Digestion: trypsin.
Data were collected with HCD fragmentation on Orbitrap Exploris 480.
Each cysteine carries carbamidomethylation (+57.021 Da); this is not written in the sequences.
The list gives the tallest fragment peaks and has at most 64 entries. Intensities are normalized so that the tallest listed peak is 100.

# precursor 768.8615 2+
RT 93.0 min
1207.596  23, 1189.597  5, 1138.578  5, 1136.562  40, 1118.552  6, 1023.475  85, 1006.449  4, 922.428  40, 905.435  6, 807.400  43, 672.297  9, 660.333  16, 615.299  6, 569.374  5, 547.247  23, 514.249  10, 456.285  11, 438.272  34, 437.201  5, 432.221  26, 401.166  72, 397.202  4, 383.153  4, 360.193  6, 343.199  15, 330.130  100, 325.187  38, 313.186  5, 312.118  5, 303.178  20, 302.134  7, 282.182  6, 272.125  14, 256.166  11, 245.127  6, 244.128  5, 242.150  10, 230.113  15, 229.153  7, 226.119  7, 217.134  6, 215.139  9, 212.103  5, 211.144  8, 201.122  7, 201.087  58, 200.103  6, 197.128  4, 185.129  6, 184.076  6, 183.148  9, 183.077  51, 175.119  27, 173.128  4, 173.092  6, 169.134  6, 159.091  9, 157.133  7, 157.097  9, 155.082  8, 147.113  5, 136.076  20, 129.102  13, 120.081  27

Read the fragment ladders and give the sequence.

The neutral mass of the precursor (m/z 768.8615, 2+) is 1535.708 Da.

For the y series, read from the C-terminus and start from water plus a proton (19.018):
y1 175.119: +156.101 = R
y2 303.178: +128.059 = Q
y3 432.221: +129.043 = E
y4 547.247: +115.026 = D
y5 660.333: +113.086 = L/I
y6 807.400: +147.067 = F
y7 922.428: +115.028 = D
y8 1023.475: +101.047 = T
y9 1136.562: +113.087 = L/I
y10 1207.596: +71.034 = A
MH+ minus the last y ion: 329.12 = a gap (residues unknown)

b series, read from the N-terminus, beginning at a proton (1.007):
b2 201.087: +200.080 = a gap that could be A + E
b3 330.130: +129.043 = E
b4 401.166: +71.036 = A
b5 514.249: +113.083 = L/I
b6 615.299: +101.050 = T

The steps fix <200.080>EALTDFLDEQR, where a mass stands for residues that they leave open. L = Leu or Ile.

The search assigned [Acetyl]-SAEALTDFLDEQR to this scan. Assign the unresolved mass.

[Acetyl]-SA weighs 200.080, for the gap of 200.080.
Peptide mass: 1535.710 Da (calculated).

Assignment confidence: near certain
Interpreted peaks:
y1: 175.12
y2: 303.18
y3: 432.22
y4: 547.25
y5: 660.33
y6: 807.40
y7: 922.43
y8: 1023.48
y9: 1136.56
y10: 1207.60
b2: 201.09
b3: 330.13
b4: 401.17
b5: 514.25
b6: 615.30
y8-NH3: 1006.45
y9-H2O: 1118.55
b2-H2O: 183.08
b3-H2O: 312.12
b4-H2O: 383.15
a2: 173.09
a3: 302.13
int(AL-CO): 157.13
int(AL): 185.13
int(LT-H2O): 197.13
int(LT): 215.14
int(AEA): 272.13
immonium F: 120.08